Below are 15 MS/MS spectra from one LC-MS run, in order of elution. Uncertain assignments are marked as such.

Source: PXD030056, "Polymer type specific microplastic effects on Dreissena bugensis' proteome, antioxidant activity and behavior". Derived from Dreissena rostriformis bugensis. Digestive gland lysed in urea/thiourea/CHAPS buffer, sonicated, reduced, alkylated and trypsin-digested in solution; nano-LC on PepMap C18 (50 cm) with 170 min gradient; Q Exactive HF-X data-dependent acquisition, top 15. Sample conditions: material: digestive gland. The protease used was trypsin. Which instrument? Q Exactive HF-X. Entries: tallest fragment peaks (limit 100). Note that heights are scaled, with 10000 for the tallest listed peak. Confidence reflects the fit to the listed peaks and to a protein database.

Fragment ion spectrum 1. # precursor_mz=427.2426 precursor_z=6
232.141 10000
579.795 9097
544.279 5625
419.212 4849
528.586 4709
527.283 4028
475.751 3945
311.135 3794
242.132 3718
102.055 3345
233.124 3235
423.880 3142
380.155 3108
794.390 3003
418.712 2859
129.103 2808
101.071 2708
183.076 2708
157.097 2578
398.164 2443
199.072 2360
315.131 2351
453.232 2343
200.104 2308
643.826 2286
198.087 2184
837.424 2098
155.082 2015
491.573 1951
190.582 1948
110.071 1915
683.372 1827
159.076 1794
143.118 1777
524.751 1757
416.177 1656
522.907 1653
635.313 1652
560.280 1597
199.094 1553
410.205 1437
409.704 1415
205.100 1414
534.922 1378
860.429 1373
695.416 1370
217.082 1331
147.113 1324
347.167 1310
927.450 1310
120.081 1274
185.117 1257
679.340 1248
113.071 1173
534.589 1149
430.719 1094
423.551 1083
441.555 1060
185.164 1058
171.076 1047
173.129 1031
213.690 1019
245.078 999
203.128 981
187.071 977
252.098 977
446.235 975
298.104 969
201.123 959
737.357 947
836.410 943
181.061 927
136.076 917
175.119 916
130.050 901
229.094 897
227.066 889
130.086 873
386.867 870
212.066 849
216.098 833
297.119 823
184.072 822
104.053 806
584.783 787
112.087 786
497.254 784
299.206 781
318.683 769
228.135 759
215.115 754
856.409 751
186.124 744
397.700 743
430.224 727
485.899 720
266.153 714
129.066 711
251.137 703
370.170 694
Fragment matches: none made
Best match: no peptide assigned
Part of the spectrum fits: EAQSIEDAQAHRPHNVDGR (5+), giving y1+ 175.119, y2+ 232.141, y3+ 347.167, b4+ 416.177, y4+ 446.235, y5+ 560.280, y7+ 794.390

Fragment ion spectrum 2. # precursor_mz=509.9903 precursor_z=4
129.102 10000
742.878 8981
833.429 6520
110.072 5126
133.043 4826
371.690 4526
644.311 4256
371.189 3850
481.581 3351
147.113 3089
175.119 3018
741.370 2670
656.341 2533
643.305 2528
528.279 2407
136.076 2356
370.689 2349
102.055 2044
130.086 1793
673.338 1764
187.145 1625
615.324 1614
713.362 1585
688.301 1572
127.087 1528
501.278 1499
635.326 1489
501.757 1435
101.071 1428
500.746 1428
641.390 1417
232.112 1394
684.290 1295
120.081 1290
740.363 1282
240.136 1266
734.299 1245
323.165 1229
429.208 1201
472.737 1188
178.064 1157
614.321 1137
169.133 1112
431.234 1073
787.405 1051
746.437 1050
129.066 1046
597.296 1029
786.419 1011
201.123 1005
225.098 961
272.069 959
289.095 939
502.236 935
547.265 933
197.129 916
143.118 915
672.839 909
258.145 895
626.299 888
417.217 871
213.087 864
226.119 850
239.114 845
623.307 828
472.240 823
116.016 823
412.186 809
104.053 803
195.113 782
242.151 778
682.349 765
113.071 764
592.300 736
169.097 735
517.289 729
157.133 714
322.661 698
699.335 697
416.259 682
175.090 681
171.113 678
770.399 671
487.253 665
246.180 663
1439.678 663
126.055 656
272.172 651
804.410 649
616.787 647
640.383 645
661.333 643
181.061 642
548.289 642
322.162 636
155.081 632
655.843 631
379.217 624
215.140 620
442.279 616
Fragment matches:
- y1+ +R, 175.119
- y4+ +MNK, 548.289
- y5+ +S, 635.326
- y7+ +PT, 833.429
- y7++, 417.217
- b4+, 429.208
- b5+ +V, 528.279
- b6+ +C(+57.02), 688.301
- y8-H2O++, 472.240
- y8-NH3++, 472.737
- y10-H2O++, 616.787
- b2-NH3+, 169.097
- b4-NH3+, 412.186
- imm. Q, 101.071
- imm. E, 102.055
- imm. M, 104.053
- imm. C(cam), 133.043
Best match: KGDQVC(+57.02)VEC(+57.02)QPTSMNKR - 0.90

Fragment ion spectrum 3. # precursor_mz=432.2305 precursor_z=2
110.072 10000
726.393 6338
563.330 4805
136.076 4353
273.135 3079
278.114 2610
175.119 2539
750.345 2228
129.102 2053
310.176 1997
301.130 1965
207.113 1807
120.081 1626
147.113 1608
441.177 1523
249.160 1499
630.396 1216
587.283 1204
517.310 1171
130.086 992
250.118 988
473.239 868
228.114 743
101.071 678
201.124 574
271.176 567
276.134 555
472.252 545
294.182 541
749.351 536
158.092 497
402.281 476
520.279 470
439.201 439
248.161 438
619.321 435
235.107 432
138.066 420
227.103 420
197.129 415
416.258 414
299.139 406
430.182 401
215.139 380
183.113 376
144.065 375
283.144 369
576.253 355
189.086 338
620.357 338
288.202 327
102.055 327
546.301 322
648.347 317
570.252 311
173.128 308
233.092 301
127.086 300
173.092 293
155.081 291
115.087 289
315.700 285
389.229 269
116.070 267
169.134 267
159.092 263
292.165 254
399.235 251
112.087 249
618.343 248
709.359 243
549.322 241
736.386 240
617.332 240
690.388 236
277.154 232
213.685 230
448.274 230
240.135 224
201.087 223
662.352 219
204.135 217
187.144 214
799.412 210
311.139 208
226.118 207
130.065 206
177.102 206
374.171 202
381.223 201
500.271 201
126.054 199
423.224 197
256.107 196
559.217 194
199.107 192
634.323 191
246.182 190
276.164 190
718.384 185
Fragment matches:
- y1+ +R, 175.119
- y2+ +I, 288.202
- y3+ +Q, 416.258
- y4+ +T, 517.310
- b2+ +TS, 189.086
- b6+, 576.253
- y1-NH3+, 158.092
- y2-NH3+, 271.176
- y3-NH3+, 399.235
- parent-H2O++, 423.224
- imm. Q, 101.071
- imm. R-NH3, 112.087
Best match: TSASTQIR - 0.65 / ITEPEFK - 0.10 / other - 0.25

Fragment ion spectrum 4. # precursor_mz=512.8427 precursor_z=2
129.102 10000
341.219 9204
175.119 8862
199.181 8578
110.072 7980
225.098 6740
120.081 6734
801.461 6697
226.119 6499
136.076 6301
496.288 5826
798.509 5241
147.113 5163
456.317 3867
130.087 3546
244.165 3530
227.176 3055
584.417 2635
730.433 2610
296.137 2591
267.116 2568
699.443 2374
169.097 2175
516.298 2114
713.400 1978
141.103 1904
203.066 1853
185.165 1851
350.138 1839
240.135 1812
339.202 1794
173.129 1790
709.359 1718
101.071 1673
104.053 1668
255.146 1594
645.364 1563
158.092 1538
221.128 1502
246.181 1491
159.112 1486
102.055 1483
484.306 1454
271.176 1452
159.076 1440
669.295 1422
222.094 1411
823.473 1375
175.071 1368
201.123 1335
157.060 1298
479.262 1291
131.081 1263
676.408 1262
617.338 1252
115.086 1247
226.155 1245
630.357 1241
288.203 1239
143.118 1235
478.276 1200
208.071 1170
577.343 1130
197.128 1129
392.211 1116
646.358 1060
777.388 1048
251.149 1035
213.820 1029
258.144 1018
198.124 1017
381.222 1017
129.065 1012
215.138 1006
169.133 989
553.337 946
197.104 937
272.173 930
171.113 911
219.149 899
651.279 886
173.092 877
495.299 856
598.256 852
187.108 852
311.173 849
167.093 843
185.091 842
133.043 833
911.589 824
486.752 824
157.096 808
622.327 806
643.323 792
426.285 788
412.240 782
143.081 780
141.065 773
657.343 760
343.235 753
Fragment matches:
- y1+ +K, 147.113
- y2+ +V, 246.181
- y4+ +PI, 456.317
- y5+ +K, 584.417
- y6+ +D, 699.443
- y7+ +V, 798.509
- y8+ +I, 911.589
- b2+ +II, 227.176
- y1-H2O+, 129.102
- y1-NH3+, 130.087
- y6-H2O++, 341.219
- a2+, 199.181
Best match: IIVDKPIVK - 0.98

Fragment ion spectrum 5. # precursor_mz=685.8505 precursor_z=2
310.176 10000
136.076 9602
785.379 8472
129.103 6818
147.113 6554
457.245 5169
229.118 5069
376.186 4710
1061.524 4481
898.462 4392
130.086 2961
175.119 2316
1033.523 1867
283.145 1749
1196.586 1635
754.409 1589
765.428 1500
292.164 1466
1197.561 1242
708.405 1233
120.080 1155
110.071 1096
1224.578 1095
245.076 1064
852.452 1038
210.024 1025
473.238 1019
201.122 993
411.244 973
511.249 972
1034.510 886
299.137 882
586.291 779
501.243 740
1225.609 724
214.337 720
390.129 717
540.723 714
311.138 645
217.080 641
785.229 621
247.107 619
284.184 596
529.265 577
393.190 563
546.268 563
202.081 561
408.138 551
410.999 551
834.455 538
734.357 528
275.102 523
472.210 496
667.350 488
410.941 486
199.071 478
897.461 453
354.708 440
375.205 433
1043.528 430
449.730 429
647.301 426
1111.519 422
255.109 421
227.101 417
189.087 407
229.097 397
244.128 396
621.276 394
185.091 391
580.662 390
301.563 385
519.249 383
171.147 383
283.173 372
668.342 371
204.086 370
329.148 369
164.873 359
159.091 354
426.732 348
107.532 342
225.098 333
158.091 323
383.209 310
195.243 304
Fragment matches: none made
Best match: none found

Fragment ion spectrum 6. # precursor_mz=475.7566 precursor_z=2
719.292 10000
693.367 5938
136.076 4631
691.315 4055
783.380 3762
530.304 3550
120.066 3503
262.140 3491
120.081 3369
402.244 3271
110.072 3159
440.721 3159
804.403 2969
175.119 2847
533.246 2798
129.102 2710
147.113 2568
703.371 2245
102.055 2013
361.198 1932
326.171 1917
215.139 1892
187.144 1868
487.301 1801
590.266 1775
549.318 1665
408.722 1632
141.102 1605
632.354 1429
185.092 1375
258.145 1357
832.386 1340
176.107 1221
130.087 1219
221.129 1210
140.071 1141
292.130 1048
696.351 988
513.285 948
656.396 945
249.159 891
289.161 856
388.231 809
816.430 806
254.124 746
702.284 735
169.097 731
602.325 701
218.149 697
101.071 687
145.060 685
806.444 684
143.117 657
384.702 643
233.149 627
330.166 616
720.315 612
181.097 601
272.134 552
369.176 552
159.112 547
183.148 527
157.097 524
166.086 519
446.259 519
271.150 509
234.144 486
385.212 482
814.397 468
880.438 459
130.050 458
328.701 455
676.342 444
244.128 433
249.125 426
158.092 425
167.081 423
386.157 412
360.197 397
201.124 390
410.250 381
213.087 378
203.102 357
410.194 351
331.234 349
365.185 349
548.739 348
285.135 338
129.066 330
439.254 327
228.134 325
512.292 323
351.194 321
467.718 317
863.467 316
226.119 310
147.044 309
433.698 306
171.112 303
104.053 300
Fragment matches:
- y1+ +R, 175.119
- y2+ +N, 289.161
- y3+ +I, 402.244
- y4+ +Q, 530.304
- y5+ +Y, 693.367
- y6+ +L, 806.444
- y7+ +G, 863.467
- b2+ +SG, 145.060
- b3+ +L, 258.145
- y1-NH3+, 158.092
- y2-H2O+, 271.150
- y2-NH3+, 272.134
- y4-H2O+, 512.292
- y5-NH3+, 676.342
- imm. Q, 101.071
- imm. Y, 136.076
Best match: SGLYQINR - 0.98
Likely interfering peptide: APSM(+15.99)FNIR (2+), giving b2+ 169.097, y4+ 549.318, y5+ 696.351, y6+ 783.380, y7+ 880.438

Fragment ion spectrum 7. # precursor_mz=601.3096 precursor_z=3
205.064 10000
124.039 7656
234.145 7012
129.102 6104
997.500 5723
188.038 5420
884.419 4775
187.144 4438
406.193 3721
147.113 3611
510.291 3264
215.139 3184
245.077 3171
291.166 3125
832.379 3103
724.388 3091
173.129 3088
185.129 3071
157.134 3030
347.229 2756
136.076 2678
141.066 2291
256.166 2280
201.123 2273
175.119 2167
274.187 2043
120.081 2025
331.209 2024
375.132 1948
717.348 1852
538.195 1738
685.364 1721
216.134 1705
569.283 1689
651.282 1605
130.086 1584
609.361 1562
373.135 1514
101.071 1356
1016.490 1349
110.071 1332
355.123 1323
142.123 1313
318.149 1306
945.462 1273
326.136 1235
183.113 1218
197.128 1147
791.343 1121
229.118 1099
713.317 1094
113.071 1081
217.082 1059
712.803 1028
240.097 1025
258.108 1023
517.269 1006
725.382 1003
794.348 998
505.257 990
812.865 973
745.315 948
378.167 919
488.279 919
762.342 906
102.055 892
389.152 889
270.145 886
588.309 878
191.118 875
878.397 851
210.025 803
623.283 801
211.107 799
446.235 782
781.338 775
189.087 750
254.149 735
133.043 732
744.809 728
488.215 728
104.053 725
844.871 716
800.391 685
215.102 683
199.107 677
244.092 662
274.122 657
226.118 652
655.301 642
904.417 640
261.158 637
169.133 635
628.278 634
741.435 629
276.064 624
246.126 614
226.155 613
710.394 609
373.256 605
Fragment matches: none made
Best match: unidentified

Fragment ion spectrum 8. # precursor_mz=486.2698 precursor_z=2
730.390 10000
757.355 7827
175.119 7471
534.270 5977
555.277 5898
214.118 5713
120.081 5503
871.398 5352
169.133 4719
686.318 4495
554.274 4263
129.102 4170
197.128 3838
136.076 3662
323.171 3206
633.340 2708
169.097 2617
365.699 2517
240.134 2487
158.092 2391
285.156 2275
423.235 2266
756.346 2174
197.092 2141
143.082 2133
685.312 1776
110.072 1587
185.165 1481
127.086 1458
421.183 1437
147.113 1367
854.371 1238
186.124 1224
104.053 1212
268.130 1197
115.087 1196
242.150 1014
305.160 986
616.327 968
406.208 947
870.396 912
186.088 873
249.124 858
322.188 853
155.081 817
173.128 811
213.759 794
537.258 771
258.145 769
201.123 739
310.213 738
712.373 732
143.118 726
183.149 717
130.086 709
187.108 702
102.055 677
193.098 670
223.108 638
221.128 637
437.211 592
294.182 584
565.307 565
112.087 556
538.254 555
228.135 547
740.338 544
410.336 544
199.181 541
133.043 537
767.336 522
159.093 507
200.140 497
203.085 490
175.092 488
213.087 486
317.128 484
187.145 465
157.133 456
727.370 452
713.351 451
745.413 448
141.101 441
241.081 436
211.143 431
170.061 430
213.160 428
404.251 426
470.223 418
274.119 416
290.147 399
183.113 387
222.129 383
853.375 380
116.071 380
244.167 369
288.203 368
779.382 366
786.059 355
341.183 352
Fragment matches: none made
Best match: none found
Part of the spectrum fits: VNAMMTFR (2+), giving y1+ 175.119, b2+ 214.118, b3+ 285.156, y2+ 322.188, y3+ 423.235, y4+ 554.274, y5+ 685.312, y7+ 870.396

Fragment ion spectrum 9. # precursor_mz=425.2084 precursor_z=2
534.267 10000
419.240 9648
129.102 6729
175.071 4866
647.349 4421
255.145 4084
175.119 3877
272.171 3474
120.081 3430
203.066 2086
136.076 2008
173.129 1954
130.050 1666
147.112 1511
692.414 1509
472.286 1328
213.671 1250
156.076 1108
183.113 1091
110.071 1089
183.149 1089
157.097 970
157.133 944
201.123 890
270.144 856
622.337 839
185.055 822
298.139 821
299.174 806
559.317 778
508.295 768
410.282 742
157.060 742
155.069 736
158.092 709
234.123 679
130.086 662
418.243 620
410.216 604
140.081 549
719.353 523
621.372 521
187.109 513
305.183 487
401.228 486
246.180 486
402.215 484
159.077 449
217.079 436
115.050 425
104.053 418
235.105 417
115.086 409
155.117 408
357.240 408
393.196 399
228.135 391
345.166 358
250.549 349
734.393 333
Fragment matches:
- y1+ +R, 175.119
- y2+ +P, 272.171
- y3+ +F, 419.240
- y4+ +D, 534.267
- y5+ +L, 647.349
- b2+ +DS, 203.066
- y1-NH3+, 158.092
- y2-NH3+, 255.145
- y3-H2O+, 401.228
- y3-NH3+, 402.215
- b2-H2O+, 185.055
- b3-H2O+, 298.139
- a2+, 175.071
- SL-CO internal, 173.129
- SL-H2O internal, 183.113
- SL internal, 201.123
- imm. F, 120.081
Best match: DSLDFPR - 0.98

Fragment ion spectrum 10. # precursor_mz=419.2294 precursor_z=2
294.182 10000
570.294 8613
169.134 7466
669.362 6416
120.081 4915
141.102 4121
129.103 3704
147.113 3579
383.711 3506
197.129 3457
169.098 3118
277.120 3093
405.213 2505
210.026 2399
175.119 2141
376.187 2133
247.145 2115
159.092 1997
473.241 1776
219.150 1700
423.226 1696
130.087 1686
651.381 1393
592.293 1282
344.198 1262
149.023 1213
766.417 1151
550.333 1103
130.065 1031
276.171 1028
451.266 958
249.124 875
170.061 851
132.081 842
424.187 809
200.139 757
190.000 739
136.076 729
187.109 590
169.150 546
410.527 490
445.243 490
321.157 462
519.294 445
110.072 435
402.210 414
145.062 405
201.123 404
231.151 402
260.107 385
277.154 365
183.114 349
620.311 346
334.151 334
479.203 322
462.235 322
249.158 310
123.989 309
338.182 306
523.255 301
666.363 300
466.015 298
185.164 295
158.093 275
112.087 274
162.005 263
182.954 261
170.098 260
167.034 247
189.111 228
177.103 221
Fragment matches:
- y1+ +K, 147.113
- y2+ +F, 294.182
- y3+ +E, 423.226
- y4+ +F, 570.294
- y5+ +V, 669.362
- y6+ +P, 766.417
- y6++, 383.711
- b2+ +AP, 169.098
- y1-H2O+, 129.103
- y1-NH3+, 130.087
- y2-H2O+, 276.171
- y2-NH3+, 277.154
- y3-H2O+, 405.213
- a2+, 141.102
- PV-CO internal, 169.134
- PV internal, 197.129
- VF-CO internal, 219.150
- VF internal, 247.145
- FE-CO internal, 249.124
- FE internal, 277.120
- PVF internal, 344.198
- VFE internal, 376.187
- FEF internal, 424.187
- PVFE internal, 473.241
- VFEF internal, 523.255
- PVFEF internal, 620.311
- imm. F, 120.081
Best match: APVFEFK - 0.98

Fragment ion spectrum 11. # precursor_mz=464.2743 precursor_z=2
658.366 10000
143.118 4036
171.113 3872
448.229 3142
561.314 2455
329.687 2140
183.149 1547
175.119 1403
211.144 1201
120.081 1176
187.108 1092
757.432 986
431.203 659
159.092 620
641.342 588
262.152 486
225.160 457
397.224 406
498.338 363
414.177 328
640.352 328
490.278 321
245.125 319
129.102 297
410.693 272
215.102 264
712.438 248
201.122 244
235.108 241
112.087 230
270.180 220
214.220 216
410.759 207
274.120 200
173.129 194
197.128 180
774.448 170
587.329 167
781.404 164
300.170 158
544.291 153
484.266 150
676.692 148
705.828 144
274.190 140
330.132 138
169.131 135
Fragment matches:
- y1+ +R, 175.119
- y2+ +S, 262.152
- y3+ +W, 448.229
- y4+ +L, 561.314
- y5+ +P, 658.366
- y5++, 329.687
- y6+ +V, 757.432
- b2+ +GI, 171.113
- b3+ +V, 270.180
- y2-NH3+, 245.125
- y3-NH3+, 431.203
- y4-NH3+, 544.291
- y5-H2O+, 640.352
- y5-NH3+, 641.342
- a2+, 143.118
- PL-CO internal, 183.149
- VP internal, 197.128
- PL internal, 211.144
- WS internal, 274.120
- LW internal, 300.170
- PLW internal, 397.224
- imm. R-NH3, 112.087
- imm. W, 159.092
Best match: GIVPLWSR - 0.95

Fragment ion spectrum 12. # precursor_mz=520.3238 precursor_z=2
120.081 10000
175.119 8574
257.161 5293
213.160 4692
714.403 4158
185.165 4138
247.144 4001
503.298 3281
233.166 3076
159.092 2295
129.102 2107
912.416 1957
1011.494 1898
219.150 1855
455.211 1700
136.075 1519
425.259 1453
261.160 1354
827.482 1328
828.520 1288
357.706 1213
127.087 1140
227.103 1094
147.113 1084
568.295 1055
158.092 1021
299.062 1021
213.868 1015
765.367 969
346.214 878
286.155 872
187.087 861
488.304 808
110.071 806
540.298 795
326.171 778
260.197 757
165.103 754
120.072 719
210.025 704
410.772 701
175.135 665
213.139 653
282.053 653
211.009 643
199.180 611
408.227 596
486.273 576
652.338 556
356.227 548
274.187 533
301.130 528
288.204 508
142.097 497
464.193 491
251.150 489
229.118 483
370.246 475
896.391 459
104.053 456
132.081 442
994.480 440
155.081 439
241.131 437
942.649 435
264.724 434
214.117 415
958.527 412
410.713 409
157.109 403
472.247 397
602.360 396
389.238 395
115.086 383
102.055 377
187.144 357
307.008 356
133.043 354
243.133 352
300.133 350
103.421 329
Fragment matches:
- y1+ +K, 147.113
- y2+ +L, 260.197
- y3+ +E, 389.238
- y4+ +V, 488.304
- y6+ +PE, 714.403
- y6++, 357.706
- y7+ +I, 827.482
- b2+ +VL, 213.160
- y1-H2O+, 129.102
- a2+, 185.165
- imm. E, 102.055
Best match: VLIPEVELK - 0.90

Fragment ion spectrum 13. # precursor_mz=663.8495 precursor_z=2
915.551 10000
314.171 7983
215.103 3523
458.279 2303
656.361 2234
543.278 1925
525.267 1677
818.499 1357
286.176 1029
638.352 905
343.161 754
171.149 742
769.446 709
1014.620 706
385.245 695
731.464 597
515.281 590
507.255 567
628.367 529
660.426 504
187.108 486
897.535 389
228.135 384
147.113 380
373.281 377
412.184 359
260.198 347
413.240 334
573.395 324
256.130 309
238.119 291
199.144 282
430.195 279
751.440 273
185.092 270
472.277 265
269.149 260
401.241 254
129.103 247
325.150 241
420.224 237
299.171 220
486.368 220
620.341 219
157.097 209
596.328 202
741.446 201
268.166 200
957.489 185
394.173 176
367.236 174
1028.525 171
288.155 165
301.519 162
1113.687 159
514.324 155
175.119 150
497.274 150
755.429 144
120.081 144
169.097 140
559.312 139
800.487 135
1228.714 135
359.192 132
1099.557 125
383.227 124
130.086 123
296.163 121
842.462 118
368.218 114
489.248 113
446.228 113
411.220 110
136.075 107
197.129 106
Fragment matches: none made
Best match: none found
Part of the spectrum fits: VDVVPSASSLIIK (2+), giving y1+ 147.113, b2+ 215.103, y2+ 260.198, b3+ 314.171, y3+ 373.281, b4+ 413.240, y4+ 486.368, y5+ 573.395, y6+ 660.426, y7+ 731.464, y8+ 818.499, y9+ 915.551, y10+ 1014.620, y11+ 1113.687, y12+ 1228.714

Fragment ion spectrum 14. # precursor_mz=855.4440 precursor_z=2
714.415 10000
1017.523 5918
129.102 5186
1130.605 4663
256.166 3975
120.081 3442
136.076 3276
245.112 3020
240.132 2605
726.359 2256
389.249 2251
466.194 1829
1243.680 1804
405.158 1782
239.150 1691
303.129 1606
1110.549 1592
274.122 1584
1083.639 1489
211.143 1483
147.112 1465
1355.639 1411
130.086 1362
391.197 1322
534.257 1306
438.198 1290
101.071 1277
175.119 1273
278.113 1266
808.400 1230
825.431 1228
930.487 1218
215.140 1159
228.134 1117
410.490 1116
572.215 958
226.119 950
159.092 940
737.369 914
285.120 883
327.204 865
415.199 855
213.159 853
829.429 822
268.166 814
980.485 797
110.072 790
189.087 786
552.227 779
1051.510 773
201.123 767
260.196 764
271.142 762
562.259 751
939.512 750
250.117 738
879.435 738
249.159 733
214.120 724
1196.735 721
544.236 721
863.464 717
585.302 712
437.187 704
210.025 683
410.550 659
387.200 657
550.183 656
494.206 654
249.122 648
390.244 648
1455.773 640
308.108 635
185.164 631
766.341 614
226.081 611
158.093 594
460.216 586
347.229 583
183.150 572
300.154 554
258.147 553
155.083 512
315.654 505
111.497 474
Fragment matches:
- y1+ +K, 147.112
- y3+ +TV, 347.229
- y6+ +TYD, 726.359
- y7+ +V, 825.431
- y10+ +GDL, 1110.549
- y12+ +NM, 1355.639
- b3+ +AAL, 256.166
- y1-H2O+, 129.102
- y1-NH3+, 130.086
- y7-NH3+, 808.400
- imm. Y, 136.076
Best match: AALVNMGDLVTYDTVK - 0.90
Likely interfering peptide: TSNYLLSTDPIDLTR (2+), giving y1+ 175.119, b2+ 189.087, b3+ 303.129, y3+ 389.249, b4+ 466.194, y6+ 714.415, y8+ 930.487, y9+ 1017.523, y10+ 1130.605, y11+ 1243.680

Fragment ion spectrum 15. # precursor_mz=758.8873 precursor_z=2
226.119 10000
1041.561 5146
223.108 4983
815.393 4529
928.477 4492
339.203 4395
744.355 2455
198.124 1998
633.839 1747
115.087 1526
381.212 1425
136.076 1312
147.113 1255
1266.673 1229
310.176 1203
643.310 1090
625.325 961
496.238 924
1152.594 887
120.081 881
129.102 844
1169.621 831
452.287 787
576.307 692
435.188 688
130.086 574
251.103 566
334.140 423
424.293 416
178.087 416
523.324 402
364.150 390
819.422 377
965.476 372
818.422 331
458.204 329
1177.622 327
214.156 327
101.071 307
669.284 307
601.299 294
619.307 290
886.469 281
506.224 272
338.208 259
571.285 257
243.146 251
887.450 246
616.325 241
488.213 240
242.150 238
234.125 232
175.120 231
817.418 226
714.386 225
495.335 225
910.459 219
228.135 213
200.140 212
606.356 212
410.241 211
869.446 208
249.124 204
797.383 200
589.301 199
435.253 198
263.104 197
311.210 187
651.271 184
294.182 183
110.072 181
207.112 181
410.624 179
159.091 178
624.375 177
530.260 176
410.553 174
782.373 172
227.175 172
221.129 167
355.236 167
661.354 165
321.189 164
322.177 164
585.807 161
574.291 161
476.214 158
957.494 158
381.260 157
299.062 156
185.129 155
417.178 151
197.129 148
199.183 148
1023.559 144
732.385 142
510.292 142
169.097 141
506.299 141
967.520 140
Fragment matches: none made
Best match: unknown